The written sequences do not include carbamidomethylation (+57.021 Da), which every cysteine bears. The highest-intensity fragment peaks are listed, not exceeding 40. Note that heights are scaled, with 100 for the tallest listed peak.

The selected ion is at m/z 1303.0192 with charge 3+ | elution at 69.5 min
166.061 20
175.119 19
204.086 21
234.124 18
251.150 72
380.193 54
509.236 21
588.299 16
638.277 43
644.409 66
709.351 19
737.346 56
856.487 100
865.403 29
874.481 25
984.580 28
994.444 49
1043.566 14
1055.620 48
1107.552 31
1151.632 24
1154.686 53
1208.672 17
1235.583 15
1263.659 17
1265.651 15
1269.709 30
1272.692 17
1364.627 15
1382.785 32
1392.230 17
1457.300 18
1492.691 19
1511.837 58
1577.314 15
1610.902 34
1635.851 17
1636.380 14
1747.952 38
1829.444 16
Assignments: y1 +R 175.119, y6 644.409, y8 +PD 856.487, y9 +K 984.580, y10 +A 1055.620, y11 +V 1154.686, y12 +D 1269.709, y13 +L 1382.785, y14 +E 1511.837, y15 +V 1610.902, y16 +H 1747.952, y16++ 874.481, y21++ 1151.632, y26++ 1457.300, b2 +IH 251.150, b3 +E 380.193, b4 +E 509.236, b5 +E 638.277, b6 +V 737.346, b7 +Q 865.403, b8 +E 994.444, b10 +LQ 1235.583, b11 +E 1364.627, b12 +Q 1492.691, y19-NH3++ 1043.566, y25-NH3++ 1392.230, y28-NH3++ 1577.314, a6 709.351
Sequence: IHEEEVQELQEQLAQQQVHVELDVAKPDLTAALR
Estimated confidence: almost certain
PTMs: none
Elemental formula: C169H276N48O58
Calculated mass: 3906.0123 Da
Bond coverage: 22 of 33
Protein: Glial fibrillary acidic protein (LOC113907962, A0A6J2AXR3)
Location: 205-238
Organism: Zalophus californianus
Observed mass: 3906.036 Da

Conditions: The material is from Zalophus californianus. Proteomics of cerebrospinal fluid from stranded California sea lions to find candidate biomarkers of domoic acid toxicosis. Animals were grouped as acute toxicosis (n=8), chronic toxicosis (n=19) or no toxicosis (n=13), with 40 post-mortem CSF samples analysed label-free. Sample conditions: material: cerebrospinal fluid; setting: stranded animals in rehabilitation, collected post-mortem. The digestion used trypsin. Source instrument: Orbitrap Fusion Lumos.